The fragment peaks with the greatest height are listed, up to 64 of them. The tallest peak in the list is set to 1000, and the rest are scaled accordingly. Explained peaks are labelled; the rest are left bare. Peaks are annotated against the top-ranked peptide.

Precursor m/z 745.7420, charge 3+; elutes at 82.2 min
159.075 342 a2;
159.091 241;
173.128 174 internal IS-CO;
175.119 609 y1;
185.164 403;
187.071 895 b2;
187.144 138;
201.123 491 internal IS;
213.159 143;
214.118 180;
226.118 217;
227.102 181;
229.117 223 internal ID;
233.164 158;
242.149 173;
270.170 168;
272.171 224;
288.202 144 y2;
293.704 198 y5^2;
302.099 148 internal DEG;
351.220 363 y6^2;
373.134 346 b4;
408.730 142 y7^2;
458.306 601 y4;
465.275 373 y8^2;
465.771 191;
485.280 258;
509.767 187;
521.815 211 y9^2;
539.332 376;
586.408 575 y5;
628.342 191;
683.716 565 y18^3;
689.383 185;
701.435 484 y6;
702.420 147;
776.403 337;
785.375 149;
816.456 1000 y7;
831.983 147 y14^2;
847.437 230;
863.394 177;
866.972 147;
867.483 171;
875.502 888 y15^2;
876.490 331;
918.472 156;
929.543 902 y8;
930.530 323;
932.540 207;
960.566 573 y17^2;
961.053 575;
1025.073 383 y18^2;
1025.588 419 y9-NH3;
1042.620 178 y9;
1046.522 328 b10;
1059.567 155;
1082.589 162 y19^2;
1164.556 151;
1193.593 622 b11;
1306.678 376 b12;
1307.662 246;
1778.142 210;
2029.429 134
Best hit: ADEGISFRGLFIIDDKGILR
Est. probability: 99%
Also possible: none
Modified residues: none | Formula: C101H163N27O30 | Monoisotopic mass: 2234.2059 Da | Precursor mass error: -0.8 ppm | Cleavages seen: 15 of 19 | Protein: Peroxiredoxin-1 (PRDX1, Q06830) | Position in protein: 121-140 | Organism: Homo sapiens

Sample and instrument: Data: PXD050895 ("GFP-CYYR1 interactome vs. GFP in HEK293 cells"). Taxonomy: Homo sapiens. The study asks which proteins interact with the previously uncharacterised protein CYYR1. HEK293 cells were transfected with GFP-CYYR1 or GFP alone, and lysates were purified on GFP-Trap resin and compared by label-free quantitative proteomics, with five biological replicates per condition. The sample: strain: HEK293; material: cell lysate; extract: GFP-Trap affinity pull-down. Peptides were generated by digestion with trypsin. Acquisition details: instrument Q Exactive HF-X, fragmentation HCD.